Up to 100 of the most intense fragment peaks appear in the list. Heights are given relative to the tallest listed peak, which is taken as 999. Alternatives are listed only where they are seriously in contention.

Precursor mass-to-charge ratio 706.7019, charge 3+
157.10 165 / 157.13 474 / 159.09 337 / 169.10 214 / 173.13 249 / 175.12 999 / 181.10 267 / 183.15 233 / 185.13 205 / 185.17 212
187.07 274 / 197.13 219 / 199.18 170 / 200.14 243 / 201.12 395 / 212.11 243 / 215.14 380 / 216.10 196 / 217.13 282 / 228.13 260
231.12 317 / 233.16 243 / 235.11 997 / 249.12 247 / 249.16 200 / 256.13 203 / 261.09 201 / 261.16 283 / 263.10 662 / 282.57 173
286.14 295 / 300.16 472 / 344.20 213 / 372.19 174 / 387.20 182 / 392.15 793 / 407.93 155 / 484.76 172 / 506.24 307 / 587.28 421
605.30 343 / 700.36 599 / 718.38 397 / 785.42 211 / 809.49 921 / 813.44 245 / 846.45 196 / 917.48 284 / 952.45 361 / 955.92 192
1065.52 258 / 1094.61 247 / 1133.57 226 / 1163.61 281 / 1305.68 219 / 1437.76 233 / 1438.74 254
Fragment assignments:
175.12	y1+
700.36	b6+
300.16	int. VEA
587.28	b5+
718.38	y6+
605.30	y5+
506.24	y4+
917.48	y8+
813.44	b7+
1133.57	y10+
846.45	y7+
484.76	b9-NH3++
Possible identities: {"RDVTDILTATDAQLVEAMR": "99%"}
Theoretical neutral mass: 2117.0787 Da; Matched intensity: 26%; Bond coverage: 10 of 18; Order not fixed by the main ion series: R1-D5, T8-A9, T10-D11, E16-M18

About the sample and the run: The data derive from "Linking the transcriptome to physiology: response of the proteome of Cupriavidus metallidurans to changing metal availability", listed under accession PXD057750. The specimen is from Cupriavidus metallidurans CH34. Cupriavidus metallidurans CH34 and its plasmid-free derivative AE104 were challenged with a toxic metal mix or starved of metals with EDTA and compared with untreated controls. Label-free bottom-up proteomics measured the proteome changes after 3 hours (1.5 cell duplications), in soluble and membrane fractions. Experimental condition: medium: Tris-buffered mineral salt medium with sodium gluconate. Cleavage enzyme: trypsin. The measurements used Orbitrap Exploris 480 as the mass spectrometer and HCD for fragmentation.